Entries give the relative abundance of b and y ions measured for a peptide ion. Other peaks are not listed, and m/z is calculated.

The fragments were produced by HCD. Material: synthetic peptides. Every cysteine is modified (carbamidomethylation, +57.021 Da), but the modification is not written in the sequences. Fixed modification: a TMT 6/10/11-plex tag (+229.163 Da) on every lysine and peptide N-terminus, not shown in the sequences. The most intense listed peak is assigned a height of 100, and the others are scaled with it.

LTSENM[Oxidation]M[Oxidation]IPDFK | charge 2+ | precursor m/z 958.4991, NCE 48
- 343.254(94) b1
- 376.276(48) y1
- 444.302(48) b2
- 523.344(100) y2
- 531.334(30) b3
- 638.371(7) y3
- 660.377(45) b4
- 735.424(41) y4
- 774.419(49) b5
- 848.508(2) y5
- 921.455(3) b6

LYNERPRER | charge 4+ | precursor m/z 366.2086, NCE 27
- 175.119(15) y1
- 238.477(100) y5+++
- 279.161(8) y4++
- 343.254(33) b1
- 357.212(20) y5++
- 373.860(2) y8+++
- 421.733(3) y6++
- 429.905(5) b8+++
- 478.755(12) y7++
- 506.318(17) b2
- 560.286(15) y8++
- 620.361(17) b3
- 749.403(18) b4

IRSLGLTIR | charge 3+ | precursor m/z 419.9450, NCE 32
- 175.119(62) y1
- 195.129(1) y3++
- 250.181(23) b2++
- 251.671(1) y4++
- 288.203(9) y2
- 293.697(6) b3++
- 343.254(12) b1
- 350.239(2) b4++
- 378.750(13) b5++
- 389.251(42) y3
- 435.292(27) b6++
- 485.816(77) b7++
- 502.335(20) y4
- 542.358(31) b8++
- 559.356(100) y5
- 672.440(22) y6
- 756.493(4) b5
- 759.472(28) y7
- 869.577(5) b6
- 970.625(17) b7

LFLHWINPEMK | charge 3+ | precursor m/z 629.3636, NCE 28
- 367.209(30) y4++
- 370.736(64) b4++
- 376.276(10) y1
- 424.231(11) y5++
- 463.776(100) b5++
- 490.323(3) b2
- 507.316(19) y2
- 520.318(45) b6++
- 573.813(4) y7++
- 577.340(99) b7++
- 603.407(21) b3
- 625.866(4) b8++
- 636.359(9) y3
- 642.342(2) y8++
- 690.387(7) b9++
- 733.412(94) y4
- 740.466(54) b4
- 847.455(64) y5
- 926.545(5) b5
- 960.539(18) y6
- 1039.629(6) b6
- 1146.618(2) y7
- 1153.672(7) b7

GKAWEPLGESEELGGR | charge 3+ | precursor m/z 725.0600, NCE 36
- 175.119(13) y1
- 232.140(2) y2
- 287.192(2) b1
- 289.162(6) y3
- 322.728(5) b2++
- 358.247(15) b3++
- 402.246(20) y4
- 451.287(31) b4++
- 515.808(100) b5++
- 531.289(12) y5
- 564.334(29) b6++
- 572.286(7) y11++
- 620.876(20) b7++
- 644.450(3) b2
- 649.387(10) b8++
- 660.331(5) y6
- 713.908(17) b9++
- 715.487(6) b3
- 747.363(21) y7
- 757.424(9) b10++
- 821.946(14) b11++
- 876.406(6) y8
- 886.467(22) b12++
- 901.566(7) b4
- 933.427(44) y9
- 943.009(4) b13++
- 971.520(3) b14++
- 1000.030(9) b15++
- 1030.609(19) b5
- 1046.511(15) y10
- 1143.564(77) y11
- 1272.607(10) y12
- 1458.686(5) y13
- 1529.723(4) y14

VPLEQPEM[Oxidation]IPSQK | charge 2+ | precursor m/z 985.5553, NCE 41
- 329.239(67) b1
- 376.276(22) y1
- 426.291(7) b2
- 504.334(13) y2
- 539.375(9) b3
- 591.366(10) y3
- 668.418(19) b4
- 688.419(100) y4
- 796.477(13) b5
- 801.503(8) y5
- 1022.572(6) b7
- 1174.634(1) y8

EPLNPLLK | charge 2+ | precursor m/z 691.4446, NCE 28
- 359.213(100) b1
- 376.276(25) y1
- 407.273(2) y5++
- 456.266(2) b2
- 489.360(13) y2
- 512.342(19) y7++
- 569.350(11) b3
- 602.444(4) y3
- 683.393(44) b4
- 699.497(56) y4
- 780.445(2) b5
- 813.540(11) y5
- 893.529(5) b6
- 1006.613(8) b7
- 1023.676(56) y7

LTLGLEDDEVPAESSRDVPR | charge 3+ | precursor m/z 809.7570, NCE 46
- 175.119(66) y1
- 272.172(48) y2
- 343.254(64) b1
- 371.240(67) y3
- 408.720(10) y7++
- 444.302(67) b2
- 486.267(12) y4
- 557.286(14) y10++
- 557.386(25) b3
- 606.820(3) y11++
- 614.407(100) b4
- 671.341(14) y12++
- 727.492(34) b5
- 728.855(4) y13++
- 856.534(11) b6
- 1078.550(4) b18++
- 1086.588(23) b8
- 1113.565(4) y10
- 1215.631(7) b9

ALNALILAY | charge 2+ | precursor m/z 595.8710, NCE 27
- 182.081(10) y1
- 253.118(13) y2
- 366.202(5) y3
- 528.334(2) b3
- 599.371(22) b4
- 712.456(89) b5
- 825.540(100) b6
- 938.624(22) b7
- 1009.661(4) b8

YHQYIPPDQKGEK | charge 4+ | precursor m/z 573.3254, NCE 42
- 265.650(6) b2++
- 329.679(100) b3++
- 376.276(18) y1
- 393.234(19) b1
- 411.211(19) b4++
- 420.583(7) y7+++
- 452.934(21) y8+++
- 460.302(8) y4++
- 467.753(2) b5++
- 505.318(2) y2
- 524.332(32) y5++
- 530.292(68) b2
- 562.340(11) y3
- 581.845(21) y6++
- 630.372(63) y7++
- 658.351(36) b3
- 678.898(77) y8++
- 821.414(18) b4
- 934.498(3) b5

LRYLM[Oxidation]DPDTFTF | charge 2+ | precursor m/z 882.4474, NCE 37
- 166.086(22) y1
- 267.134(35) y2
- 343.254(5) b1
- 499.355(8) b2
- 519.286(100) b6++
- 567.813(5) b7++
- 625.326(68) b8++
- 675.850(24) b9++
- 727.330(8) y6
- 749.384(8) b10++
- 775.503(8) b4
- 922.538(3) b5
- 1037.565(24) b6
- 1249.645(14) b8
- 1350.693(3) b9